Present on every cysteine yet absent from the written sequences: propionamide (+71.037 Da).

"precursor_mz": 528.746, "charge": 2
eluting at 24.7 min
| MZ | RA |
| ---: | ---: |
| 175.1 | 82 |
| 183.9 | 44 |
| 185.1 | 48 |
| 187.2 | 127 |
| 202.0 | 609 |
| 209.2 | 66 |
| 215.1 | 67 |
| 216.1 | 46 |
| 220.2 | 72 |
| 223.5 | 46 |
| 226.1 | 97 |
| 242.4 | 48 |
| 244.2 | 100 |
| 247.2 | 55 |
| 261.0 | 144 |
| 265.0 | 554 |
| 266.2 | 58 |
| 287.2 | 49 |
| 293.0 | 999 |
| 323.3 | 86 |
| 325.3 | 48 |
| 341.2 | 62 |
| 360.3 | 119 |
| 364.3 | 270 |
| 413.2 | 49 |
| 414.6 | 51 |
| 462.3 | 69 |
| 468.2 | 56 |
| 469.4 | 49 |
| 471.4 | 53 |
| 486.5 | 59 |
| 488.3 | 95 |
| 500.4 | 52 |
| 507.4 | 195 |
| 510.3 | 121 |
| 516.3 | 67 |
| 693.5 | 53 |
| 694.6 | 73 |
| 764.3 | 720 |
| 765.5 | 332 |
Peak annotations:
y2 +NK 261.0
y3 +V 360.3
y4 +M[+15.9949] 507.4
y5 +W 693.5
y6 +A 764.3
b2 +YE 293.0
b3 +A 364.3
y2-NH3 244.2
a2 265.0
y6 13C 765.5
Shortlist: {"YEAWM[+15.9949]VNK": 0.99}
Modifications: oxidation on M5
Matched intensity: 58%
Cleavages seen: 5 of 7
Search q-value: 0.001
Species: Mus musculus
Precursor neutral mass: 1055.477 Da

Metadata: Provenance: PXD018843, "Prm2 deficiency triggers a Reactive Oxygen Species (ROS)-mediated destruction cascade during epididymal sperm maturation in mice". The sample was prepared from Mus musculus. The study asks how loss of protamine 2 causes secondary sperm defects in mice. Epididymal sperm proteomes of Prm2-deficient, heterozygous and wild-type males were compared by label-free quantitative proteomics. For digestion, trypsin was used. Run on LTQ Orbitrap Elite, fragmented with CID. Fragment tolerance: 0.5 m/z.